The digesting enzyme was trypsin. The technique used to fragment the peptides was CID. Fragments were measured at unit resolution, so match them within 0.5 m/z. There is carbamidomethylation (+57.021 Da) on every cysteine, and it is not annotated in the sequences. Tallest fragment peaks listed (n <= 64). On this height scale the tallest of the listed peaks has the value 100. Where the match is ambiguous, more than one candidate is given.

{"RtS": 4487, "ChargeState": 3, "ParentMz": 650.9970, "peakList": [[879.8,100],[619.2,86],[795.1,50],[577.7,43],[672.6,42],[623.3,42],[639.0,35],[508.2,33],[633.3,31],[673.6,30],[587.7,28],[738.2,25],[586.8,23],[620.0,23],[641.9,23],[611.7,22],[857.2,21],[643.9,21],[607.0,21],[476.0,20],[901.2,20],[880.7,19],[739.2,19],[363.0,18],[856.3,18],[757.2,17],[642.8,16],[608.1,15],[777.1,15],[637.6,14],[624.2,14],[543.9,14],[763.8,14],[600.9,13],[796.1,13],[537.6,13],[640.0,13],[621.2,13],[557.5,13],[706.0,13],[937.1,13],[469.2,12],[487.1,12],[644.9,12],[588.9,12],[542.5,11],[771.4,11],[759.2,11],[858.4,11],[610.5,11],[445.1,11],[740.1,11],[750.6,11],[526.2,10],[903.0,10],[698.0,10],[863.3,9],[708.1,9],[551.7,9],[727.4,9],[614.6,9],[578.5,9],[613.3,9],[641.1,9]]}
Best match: IAMENTQILCAVMLDTK
Probability: 99%
Precursor mass error: +3.4 ppm | Matched intensity: 29% | Cleavages seen: 9 of 16 | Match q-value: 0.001 | Neutral mass: 1949.969 Da
Labelled peaks: y3 (363.0), y4 (476.0), y5 (607.0), y6 (706.0), y7 (777.1), y8 (937.1), y8++ (469.2), b4 (445.1), b8 (901.2), b9++ (508.2), b10++ (587.7), b11++ (623.3), b12++ (672.6), b13++ (738.2), b14++ (795.1), b16++ (903.0)